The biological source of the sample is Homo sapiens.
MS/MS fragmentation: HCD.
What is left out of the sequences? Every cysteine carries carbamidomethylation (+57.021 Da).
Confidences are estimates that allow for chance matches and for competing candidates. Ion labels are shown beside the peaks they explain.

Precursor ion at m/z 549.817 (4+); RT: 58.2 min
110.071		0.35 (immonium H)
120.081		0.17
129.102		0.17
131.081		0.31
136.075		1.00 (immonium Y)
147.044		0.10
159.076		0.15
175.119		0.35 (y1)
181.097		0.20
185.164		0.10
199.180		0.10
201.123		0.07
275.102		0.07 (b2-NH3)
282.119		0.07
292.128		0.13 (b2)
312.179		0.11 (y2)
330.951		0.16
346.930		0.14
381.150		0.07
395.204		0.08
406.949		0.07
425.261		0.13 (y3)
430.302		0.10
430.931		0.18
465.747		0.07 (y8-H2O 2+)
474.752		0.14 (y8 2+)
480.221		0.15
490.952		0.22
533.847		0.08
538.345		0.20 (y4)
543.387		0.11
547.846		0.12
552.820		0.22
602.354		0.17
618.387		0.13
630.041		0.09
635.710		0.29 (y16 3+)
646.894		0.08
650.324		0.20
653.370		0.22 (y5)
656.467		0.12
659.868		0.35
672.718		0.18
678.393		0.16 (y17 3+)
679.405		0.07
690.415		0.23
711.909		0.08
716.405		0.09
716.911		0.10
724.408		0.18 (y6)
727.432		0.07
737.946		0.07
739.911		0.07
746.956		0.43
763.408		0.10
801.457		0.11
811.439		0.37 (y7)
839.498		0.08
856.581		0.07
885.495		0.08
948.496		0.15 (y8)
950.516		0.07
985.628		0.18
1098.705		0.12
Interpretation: YQILRGLKYIHSADIIHR, 99%
Elemental formula: C101H162N30O25
Monoisotopic mass: 2195.2327 Da
Explained intensity: 38%
Source protein: Mitogen-activated protein kinase 14 (MAPK14, Q16539)
Position in protein: 132-149
Species: Homo sapiens